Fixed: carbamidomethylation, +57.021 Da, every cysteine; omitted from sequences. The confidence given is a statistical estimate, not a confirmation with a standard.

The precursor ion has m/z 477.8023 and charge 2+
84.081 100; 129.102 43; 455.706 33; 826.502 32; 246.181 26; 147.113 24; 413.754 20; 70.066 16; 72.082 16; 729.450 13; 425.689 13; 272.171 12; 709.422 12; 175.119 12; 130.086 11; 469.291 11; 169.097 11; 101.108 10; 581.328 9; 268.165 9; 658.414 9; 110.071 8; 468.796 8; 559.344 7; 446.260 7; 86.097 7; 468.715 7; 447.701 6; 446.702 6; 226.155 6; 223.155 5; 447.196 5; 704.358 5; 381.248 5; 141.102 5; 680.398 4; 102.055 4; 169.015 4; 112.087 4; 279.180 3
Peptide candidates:
1. KPAVIAEVK: confident, 99%
Modified residues: none | Molecular formula: C44H79N11O12 | Calculated monoisotopic mass: 953.5910 Da | Precursor error: -1.0 ppm | Explained intensity: 77% | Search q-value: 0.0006 | Neutral mass: 953.590 Da | Stretches of unproven order: A6-E7
Peak labels:
y1: 147.113
y2: 246.181
y4: 446.260
y5: 559.344
y6: 658.414
y7: 729.450
y8: 826.502
y8(2+): 413.754
b2: 226.155
b7: 709.422
y1-18: 129.102
y1-17: 130.086
b3-18: 279.180
a1: 101.108
p-18(2+): 468.796
p-17(2+): 469.291
int. PA-28: 141.102
int. PA: 169.097
int. PAV: 268.165
int. PAVI: 381.248
int. PAVIAE: 581.328
imm(P): 70.066
imm(V): 72.082
imm(K-17): 84.081
imm(L/I): 86.097
imm(E): 102.055

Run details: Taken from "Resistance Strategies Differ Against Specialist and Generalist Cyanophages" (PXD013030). Sample conditions: organism: Synechococcus; treatment: cyanophage infection. Protease: trypsin. Data were collected with HCD fragmentation on Q Exactive.